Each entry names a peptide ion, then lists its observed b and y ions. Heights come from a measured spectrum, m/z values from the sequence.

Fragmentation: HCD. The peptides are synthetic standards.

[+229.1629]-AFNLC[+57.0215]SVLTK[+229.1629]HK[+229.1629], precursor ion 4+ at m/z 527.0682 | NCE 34
301.207 7 b1
324.552 3 y4^3+
362.246 11 y5^3+
376.276 18 y1
395.269 7 y6^3+
424.280 7 y7^3+
435.800 15 y3^2+
448.276 14 b2
477.623 10 y8^3+
486.324 56 y4^2+
513.335 16 y2
515.318 4 y9^3+
542.866 100 y5^2+
562.319 76 b3
592.400 30 y6^2+
635.916 84 y7^2+
675.403 30 b4
715.931 32 y8^2+
835.433 3 b5
922.465 9 b6
1021.534 3 b7

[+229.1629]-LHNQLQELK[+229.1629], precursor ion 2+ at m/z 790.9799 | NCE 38
343.254 76 b1
376.276 100 y1
480.313 41 b2
489.360 46 y2
594.356 28 b3
618.402 49 y3
619.856 21 y8^2+
722.415 42 b4
746.461 34 y4
859.545 33 y5
963.557 24 b6
987.604 26 y6
1092.600 27 b7
1101.646 41 y7
1238.705 27 y8

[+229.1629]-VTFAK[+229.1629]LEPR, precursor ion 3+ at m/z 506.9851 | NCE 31
175.119 9 y1
272.172 92 y2
329.239 5 b1
430.286 2 b2
503.328 10 b5^2+
545.335 1 y7^2+
559.871 10 b6^2+
577.355 1 b3
595.858 6 y8^2+
624.392 100 b7^2+
648.392 1 b4
672.918 3 b8^2+

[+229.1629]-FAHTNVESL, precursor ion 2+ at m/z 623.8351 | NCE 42
110.071 42 Imm-H
132.102 10 y1
219.134 11 y2
343.695 53 b4^2+
377.239 29 b1
400.716 64 b5^2+
448.276 100 b2
450.250 9 b6^2+
514.772 1 b7^2+
585.335 34 b3
686.382 6 b4
800.425 7 b5

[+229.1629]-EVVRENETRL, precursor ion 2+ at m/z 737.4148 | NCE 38
288.203 5 y2
359.213 20 b1
389.251 100 y3
421.750 3 b5^2+
458.281 14 b2
518.293 4 y4
543.293 10 b7^2+
557.350 12 b3
558.312 28 y9^2+
593.817 5 b8^2+
632.336 19 y5
671.867 69 b9^2+
713.451 9 b4
761.379 9 y6
842.493 9 b5
956.536 7 b6
1085.579 52 b7
1115.617 3 y9
1186.627 7 b8

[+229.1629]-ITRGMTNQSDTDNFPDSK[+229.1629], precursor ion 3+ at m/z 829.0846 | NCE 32
338.197 23 y4^2+
376.276 9 y1
411.732 4 y5^2+
463.308 50 y2
502.281 5 b7^2+
566.311 5 b8^2+
578.335 14 y3
609.827 8 b9^2+
667.340 53 b10^2+
675.387 100 y4
717.864 8 b11^2+
775.378 62 b12^2+
822.456 13 y5
832.399 62 b13^2+
905.933 50 b14^2+
936.499 15 y6
1011.973 16 b16^2+
1051.526 4 y7
1152.573 8 y8

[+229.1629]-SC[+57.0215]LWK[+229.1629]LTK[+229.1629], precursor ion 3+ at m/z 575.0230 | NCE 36
317.202 43 b1
376.276 85 y1
474.336 53 y4^2+
477.233 52 b2
477.323 100 y2
567.331 92 b5^2+
590.317 57 b3
590.407 100 y3
623.873 56 b6^2+
674.397 39 b7^2+
703.933 72 y7^2+
947.665 23 y4
1133.745 13 y5
1246.738 6 b6